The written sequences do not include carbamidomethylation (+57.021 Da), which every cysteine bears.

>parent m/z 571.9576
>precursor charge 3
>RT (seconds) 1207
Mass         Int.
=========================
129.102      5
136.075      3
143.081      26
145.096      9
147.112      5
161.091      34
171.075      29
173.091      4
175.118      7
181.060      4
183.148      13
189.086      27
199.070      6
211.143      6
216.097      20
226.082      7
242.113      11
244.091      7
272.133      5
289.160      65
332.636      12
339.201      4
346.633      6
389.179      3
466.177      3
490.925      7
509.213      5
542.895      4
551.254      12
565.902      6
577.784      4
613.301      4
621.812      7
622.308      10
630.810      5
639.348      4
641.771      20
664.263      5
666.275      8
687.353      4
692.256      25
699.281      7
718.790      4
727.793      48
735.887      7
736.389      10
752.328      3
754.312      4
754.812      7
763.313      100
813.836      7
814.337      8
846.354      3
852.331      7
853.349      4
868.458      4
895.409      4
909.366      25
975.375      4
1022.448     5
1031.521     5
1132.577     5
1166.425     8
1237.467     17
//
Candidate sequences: {"NEPIQTYTQHNAAVK": "fairly high"}
Molecular formula: C74H116N22O25; Monoisotopic mass: 1712.8482 Da; Error: +1.6 ppm; Cleavages seen: 8 of 14; Taxon: Caenorhabditis elegans; Order not shown by the fragments: N1-E2, T8-Q9, H10-V14
Fragment assignments:
- 129.102: y1-H2O
- 136.075: immonium Y
- 147.112: y1
- 216.097: a2
- 226.082: b2-H2O
- 244.091: b2
- 490.925: y13 3+
- 621.812: y11-H2O 2+
- 622.308: y11-NH3 2+
- 630.810: y11 2+
- 639.348: y6
- 687.353: y12 2+
- 735.887: y13 2+
- 736.389: y13 2+ isotope
- 868.458: y8
- 1031.521: y9
- 1132.577: y10

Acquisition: The sample is from Caenorhabditis elegans. Conditions of this sample: material: embryos; treatment: heat stress (26 °C); extract: GFP-Trap immunoprecipitation. The protease used was trypsin. Instrument: Orbitrap Exploris 480; fragmentation: HCD.